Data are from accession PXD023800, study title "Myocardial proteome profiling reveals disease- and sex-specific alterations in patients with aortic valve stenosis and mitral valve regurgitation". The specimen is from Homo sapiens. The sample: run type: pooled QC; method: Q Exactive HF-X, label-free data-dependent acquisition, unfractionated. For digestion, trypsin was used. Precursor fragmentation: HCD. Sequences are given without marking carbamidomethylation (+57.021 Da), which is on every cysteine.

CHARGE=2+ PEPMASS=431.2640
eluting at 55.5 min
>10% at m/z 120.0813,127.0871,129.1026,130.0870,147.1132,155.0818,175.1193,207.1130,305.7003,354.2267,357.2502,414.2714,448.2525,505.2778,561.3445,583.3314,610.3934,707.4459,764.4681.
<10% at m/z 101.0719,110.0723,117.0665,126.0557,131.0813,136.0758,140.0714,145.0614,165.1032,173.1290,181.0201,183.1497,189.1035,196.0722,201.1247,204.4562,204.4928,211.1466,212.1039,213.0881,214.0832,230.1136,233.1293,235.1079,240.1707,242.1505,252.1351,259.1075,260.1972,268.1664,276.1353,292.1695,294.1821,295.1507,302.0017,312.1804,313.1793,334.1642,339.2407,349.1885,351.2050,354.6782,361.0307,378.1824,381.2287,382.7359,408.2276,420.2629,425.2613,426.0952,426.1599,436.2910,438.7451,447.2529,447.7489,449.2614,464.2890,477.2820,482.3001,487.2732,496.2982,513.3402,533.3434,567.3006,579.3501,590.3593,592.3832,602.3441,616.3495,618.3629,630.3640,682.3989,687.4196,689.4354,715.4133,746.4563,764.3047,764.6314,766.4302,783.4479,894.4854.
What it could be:
1. PGPPVGPIK [very strong]
Chemical formula: C41H68N10O10
Monoisotopic mass: 860.5120 Da
Error: +1.7 ppm
Explained intensity: 68%
Bonds covered: 8 of 8
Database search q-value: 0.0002
From protein: Titin (TTN, Q8WZ42)
Residues: 17144-17152
Species: Homo sapiens
Order taken from the database: none
Fragment matches: y1 147.1132, y2 260.1972, y3 357.2502, y4 414.2714, y5 513.3402, y6 610.3934, y6(2+) 305.7003, y7 707.4459, y7(2+) 354.2267, y8 764.4681, y8(2+) 382.7359, b2 155.0818, b3 252.1351, b4 349.1885, b5 448.2525, b6 505.2778, b8 715.4133, y1-18 129.1026, y1-17 130.0870, y3-18 339.2407, a2 127.0871, a5 420.2629, a6 477.2820, a8 687.4196, internal PI-28 183.1497, internal PI 211.1466, internal GPI 268.1664, internal PPV 294.1821, internal GPPV 351.2050, internal PVGPI 464.2890, internal PPVGPI 561.3445